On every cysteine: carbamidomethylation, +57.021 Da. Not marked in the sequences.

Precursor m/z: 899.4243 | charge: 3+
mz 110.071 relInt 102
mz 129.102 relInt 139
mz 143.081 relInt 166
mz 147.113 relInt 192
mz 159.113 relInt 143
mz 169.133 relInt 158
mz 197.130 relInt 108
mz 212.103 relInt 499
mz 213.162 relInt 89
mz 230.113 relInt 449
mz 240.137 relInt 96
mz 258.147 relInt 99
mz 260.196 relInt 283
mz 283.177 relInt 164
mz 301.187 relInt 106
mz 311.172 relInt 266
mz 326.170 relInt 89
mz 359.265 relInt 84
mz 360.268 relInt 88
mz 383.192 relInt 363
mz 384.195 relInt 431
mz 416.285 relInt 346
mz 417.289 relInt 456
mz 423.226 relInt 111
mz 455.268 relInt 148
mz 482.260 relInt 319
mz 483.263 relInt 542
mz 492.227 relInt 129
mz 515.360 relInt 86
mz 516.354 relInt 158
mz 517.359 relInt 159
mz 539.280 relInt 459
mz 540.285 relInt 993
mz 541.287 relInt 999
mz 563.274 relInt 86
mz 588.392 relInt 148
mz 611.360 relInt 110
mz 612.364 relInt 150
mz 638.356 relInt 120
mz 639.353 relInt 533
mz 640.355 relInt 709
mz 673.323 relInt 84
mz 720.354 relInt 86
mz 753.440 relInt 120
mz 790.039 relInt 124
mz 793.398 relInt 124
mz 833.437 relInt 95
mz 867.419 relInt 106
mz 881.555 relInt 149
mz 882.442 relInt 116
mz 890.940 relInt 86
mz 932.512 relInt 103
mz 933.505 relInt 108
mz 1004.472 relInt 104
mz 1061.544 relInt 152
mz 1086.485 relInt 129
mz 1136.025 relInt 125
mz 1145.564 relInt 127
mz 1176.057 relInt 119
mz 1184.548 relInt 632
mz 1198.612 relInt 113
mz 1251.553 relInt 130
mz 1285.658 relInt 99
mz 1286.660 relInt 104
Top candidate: AASVPVEFQEHHLSEVQNMASEEK - very likely, 90%
Modified residues: none
Formula: C115H178N32O41S
Monoisotopic mass: 2695.2548 Da
Error: -1.4 ppm
Explained intensity: 23%
Cleavages seen: 9 of 23
From protein: Isocitrate dehydrogenase [NAD] subunit beta, mitochondrial (IDH3B, O77784)
Position in protein: 73-96
Protein's organism: Bos taurus
Measured neutral mass: 2695.251 Da
Peak assignments: y1 at 147.113; y4 at 492.227; y5 at 563.274; y11 at 1251.553; y18^2 at 1086.485; y19^2 at 1136.025; y20^2 at 1184.548; b2 at 143.081; b3 at 230.113; y1-18 at 129.102; y2-18 at 258.147; b3-18 at 212.103; b4-18 at 311.172; PVE internal at 326.170; immonium H at 110.071

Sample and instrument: Taxon: Bos taurus. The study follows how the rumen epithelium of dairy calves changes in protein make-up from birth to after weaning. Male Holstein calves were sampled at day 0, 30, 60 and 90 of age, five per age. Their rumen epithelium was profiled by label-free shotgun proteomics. The digest was prepared with trypsin. Measured on Q Exactive HF (HCD).